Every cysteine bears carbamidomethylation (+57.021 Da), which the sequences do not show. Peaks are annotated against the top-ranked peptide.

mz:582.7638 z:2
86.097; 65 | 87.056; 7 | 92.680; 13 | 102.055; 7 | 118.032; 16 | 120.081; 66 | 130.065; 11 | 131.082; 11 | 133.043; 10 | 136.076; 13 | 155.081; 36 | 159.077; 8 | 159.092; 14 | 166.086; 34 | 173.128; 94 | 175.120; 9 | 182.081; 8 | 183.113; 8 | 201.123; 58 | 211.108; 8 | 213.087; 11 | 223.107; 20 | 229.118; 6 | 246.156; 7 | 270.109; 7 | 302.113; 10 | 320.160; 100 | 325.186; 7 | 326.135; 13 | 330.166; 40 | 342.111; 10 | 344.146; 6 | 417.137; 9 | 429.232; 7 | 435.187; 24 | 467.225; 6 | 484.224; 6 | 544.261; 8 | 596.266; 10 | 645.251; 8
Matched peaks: 166.09 y1 +F, 223.11 y2 +G, 320.16 y3 +P, 435.19 y4 +D, 201.12 b2 +SI, 330.17 b3 +E, 429.23 b4 +V, 544.26 b5 +D, 183.11 b2-18, 173.13 a2, 155.08 internal PG, 211.11 internal EV-18, 213.09 internal DP, 229.12 internal EV, 270.11 internal DPG, 302.11 internal DW, 326.14 internal EVD-18, 344.15 internal EVD, 417.14 internal DWD, 86.10 Imm-L/I, 102.06 Imm-E, 120.08 Imm-F, 159.09 Imm-W
Putative peptide: SIEVDWDPGF (0.99)
Molecular formula: C54H73N11O18; Calculated monoisotopic mass: 1163.5135 Da; Explained intensity: 80%; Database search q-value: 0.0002; Order taken from the database: S1-I2

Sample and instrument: The sample: method: data-dependent acquisition. Digestion protease: trypsin. Fragmentation technique: HCD.